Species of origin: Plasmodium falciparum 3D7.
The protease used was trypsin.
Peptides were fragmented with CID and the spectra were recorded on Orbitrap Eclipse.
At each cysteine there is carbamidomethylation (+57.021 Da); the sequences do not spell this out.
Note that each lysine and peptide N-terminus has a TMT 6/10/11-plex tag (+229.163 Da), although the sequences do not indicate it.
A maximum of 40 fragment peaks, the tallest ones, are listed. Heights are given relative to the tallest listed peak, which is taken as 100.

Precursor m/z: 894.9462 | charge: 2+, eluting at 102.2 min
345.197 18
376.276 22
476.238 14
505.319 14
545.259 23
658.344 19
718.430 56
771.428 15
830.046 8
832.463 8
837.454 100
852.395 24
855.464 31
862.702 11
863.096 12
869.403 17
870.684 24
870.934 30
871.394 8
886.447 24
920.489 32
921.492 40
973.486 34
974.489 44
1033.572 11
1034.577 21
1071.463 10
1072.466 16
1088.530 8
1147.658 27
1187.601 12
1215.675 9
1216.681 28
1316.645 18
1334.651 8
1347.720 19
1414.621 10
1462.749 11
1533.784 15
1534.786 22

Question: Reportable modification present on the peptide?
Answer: Yes, specifically phosphorylation on S3.

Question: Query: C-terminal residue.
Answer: That is lysine (K).

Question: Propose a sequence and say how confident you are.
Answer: DMS(+79.97)LISDNVEK
Assignment confidence: very high
Lower-ranked matches: none found

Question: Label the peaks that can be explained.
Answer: 376.28 -> y1, 505.32 -> y2, 718.43 -> y4, 920.49 -> y6, 1033.57 -> y7, 345.20 -> b1, 476.24 -> b2, 869.40 -> b5, 1071.46 -> b7, 1215.68 -> y9-H3PO4, 545.26 -> b3-H3PO4, 658.34 -> b4-H3PO4, 771.43 -> b5-H3PO4, 973.49 -> b7-H3PO4

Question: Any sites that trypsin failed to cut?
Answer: Missed sites: 0.

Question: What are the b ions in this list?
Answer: b1, b2, b5 and b7.

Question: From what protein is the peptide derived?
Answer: Dual 3',5'-cyclic-AMP and -GMP phosphodiesterase beta (PDEbeta, Q8I6Z7), residues 85 to 95.